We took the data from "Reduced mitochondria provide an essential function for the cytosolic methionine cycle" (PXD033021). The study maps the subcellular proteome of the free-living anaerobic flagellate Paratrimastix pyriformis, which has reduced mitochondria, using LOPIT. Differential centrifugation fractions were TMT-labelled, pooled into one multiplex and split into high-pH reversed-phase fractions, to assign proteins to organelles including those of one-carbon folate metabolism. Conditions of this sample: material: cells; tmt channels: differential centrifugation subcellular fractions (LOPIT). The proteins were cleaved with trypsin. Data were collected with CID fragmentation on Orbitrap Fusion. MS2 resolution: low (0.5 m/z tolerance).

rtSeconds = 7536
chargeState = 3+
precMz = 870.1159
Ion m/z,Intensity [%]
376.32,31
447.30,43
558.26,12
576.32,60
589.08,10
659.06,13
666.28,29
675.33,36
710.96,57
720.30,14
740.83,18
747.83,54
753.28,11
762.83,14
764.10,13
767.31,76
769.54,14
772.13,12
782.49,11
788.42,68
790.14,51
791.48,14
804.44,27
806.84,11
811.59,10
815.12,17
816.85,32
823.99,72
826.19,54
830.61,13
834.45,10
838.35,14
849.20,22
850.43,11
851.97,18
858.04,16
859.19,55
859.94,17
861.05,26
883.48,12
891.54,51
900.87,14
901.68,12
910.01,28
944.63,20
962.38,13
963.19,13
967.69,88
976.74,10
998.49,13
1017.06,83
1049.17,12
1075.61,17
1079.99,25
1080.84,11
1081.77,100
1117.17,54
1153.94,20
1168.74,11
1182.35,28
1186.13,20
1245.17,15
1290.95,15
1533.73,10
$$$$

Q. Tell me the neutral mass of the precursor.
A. The expression (m/z − 1.00728) × 3 evaluates to 2607.326 Da.

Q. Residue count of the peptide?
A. Residue count: 19.

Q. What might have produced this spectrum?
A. [+229.1629]-HNC[+57.0215]LTTDFSDILATDVEAK[+229.1629]
Match confidence: high, 99%

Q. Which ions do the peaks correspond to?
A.
- 376.32: y1
- 447.30: y2
- 558.26: y3-H2O
- 576.32: y3
- 675.33: y4
- 710.96: b10 2+
- 767.31: b11 2+
- 769.54: y12 2+
- 790.14: y5
- 815.12: b12-H2O 2+
- 823.99: b12 2+
- 838.35: b5-NH3
- 859.19: b13 2+
- 891.54: y6
- 910.01: b14 2+
- 962.38: y7
- 967.69: b15 2+
- 1017.06: b16 2+
- 1075.61: y8
- 1081.77: b17 2+
- 1117.17: b18 2+
- 1533.73: b11